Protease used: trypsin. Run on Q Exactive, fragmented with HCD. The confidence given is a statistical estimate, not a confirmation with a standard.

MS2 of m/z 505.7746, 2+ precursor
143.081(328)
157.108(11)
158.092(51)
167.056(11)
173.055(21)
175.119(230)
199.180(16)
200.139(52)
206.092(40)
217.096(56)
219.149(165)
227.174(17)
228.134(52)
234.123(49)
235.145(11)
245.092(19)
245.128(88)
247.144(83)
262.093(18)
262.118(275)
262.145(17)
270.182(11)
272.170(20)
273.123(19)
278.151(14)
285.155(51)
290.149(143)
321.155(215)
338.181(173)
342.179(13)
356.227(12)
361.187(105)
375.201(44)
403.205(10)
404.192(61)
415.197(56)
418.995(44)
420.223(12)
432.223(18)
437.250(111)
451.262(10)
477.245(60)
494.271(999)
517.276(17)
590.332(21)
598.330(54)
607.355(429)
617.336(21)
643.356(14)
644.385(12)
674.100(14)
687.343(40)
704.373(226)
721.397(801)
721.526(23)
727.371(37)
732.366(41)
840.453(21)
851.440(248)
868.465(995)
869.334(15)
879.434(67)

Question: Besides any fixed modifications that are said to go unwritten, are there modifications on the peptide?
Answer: Yes, namely carbamylation on the N-terminus.

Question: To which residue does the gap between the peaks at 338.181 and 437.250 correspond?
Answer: The two peaks differ by 99.069; this matches valine (V), residue mass 99.068.

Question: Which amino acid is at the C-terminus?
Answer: Arginine (R)

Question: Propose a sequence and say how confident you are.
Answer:
1. [Carbamyl]-VFNLGVYR - 90%

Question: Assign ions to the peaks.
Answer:
m/z 143.081: b1
m/z 157.108: y1-H2O
m/z 158.092: y1-NH3
m/z 175.119: y1
m/z 200.139: internal-NL-CO
m/z 228.134: internal-NL
m/z 234.123: internal-FN-CO
m/z 262.118: internal-FN
m/z 270.182: internal-LGV
m/z 285.155: internal-NLG
m/z 290.149: b2
m/z 321.155: y2-NH3
m/z 338.181: y2
m/z 375.201: internal-FNL
m/z 404.192: b3
m/z 420.223: y3-NH3
m/z 432.223: internal-FNLG
m/z 437.250: y3
m/z 477.245: y4-NH3
m/z 494.271: y4
m/z 517.276: b4
m/z 590.332: y5-NH3
m/z 607.355: y5
m/z 704.373: y6-NH3
m/z 721.397: y6
m/z 851.440: y7-NH3
m/z 868.465: y7